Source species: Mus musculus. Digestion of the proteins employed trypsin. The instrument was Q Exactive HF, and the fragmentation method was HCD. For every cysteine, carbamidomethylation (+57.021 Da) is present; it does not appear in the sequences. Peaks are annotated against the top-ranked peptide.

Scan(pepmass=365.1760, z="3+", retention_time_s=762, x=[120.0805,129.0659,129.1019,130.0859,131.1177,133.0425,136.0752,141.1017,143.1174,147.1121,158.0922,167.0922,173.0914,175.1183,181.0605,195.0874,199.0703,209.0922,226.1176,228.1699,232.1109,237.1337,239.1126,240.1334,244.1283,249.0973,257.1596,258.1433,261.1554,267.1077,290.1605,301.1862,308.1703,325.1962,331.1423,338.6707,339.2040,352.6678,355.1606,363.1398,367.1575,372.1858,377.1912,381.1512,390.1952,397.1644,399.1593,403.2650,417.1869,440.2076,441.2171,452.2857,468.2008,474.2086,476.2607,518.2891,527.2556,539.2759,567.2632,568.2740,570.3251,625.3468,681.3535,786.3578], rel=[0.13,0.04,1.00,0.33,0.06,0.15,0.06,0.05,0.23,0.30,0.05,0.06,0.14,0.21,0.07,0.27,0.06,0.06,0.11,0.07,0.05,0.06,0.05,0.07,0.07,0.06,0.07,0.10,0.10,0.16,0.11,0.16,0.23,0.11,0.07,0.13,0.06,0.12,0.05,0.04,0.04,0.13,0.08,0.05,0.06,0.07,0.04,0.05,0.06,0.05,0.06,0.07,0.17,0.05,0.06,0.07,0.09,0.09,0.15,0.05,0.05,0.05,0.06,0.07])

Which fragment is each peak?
{"y1": 147.11, "y2": 261.16, "y3": 390.20, "y4": 527.26, "y6": 786.36, "b2": 195.09, "b3": 308.17, "b4": 468.20, "b5": 567.26, "b6²⁺": 352.67, "b7²⁺": 417.19, "b8²⁺": 474.21, "y1-H2O": 129.10, "y1-NH3": 130.09, "y2-NH3": 244.13, "y3-H2O": 372.19, "y7-H2O²⁺": 441.22, "b3-H2O": 290.16, "a2": 167.09, "a4": 440.21, "a5": 539.28, "int GIC": 331.14, "int HEN-H2O": 363.14, "int HEN": 381.15, "int CVH": 397.16, "Imm-C(cam)": 133.04}

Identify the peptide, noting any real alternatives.
HGICVHENK, probability 99%

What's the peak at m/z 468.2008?
m/z 468.2008 is labelled b4, which refers to the first 4 residues (HGIC), charge 1+.

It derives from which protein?
Palmitoyltransferase ZDHHC13 (Zdhhc13, Q9CWU2), residues 25 to 33.